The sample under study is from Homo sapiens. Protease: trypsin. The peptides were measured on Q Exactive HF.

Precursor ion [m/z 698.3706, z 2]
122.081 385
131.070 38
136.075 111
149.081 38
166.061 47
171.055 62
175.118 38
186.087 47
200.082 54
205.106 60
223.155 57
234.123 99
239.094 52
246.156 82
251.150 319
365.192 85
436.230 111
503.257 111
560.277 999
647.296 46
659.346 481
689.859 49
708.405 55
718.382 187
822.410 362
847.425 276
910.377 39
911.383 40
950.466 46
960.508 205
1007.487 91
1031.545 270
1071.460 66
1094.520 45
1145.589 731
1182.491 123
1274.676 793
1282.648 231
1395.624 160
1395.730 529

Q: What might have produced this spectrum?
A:
  LHNAIEGGTQLSR [99%]

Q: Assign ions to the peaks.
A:
175.118 y1
223.155 a2
251.150 b2
365.192 b3
436.230 b4
689.859 precursor-NH3^2+
718.382 y7
847.425 y8
960.508 y9
1031.545 y10
1145.589 y11
1282.648 y12
1395.730 precursor

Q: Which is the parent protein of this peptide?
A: H/ACA ribonucleoprotein complex subunit DKC1 (DKC1, O60832), residues 159 to 171.

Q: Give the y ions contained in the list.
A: y1, y7, y8, y9, y10, y11 and y12.

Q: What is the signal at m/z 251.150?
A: The annotation at m/z 251.150 is b2, which stands for the first 2 residues (LH), charge 1+.

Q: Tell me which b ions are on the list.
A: b2, b3 and b4.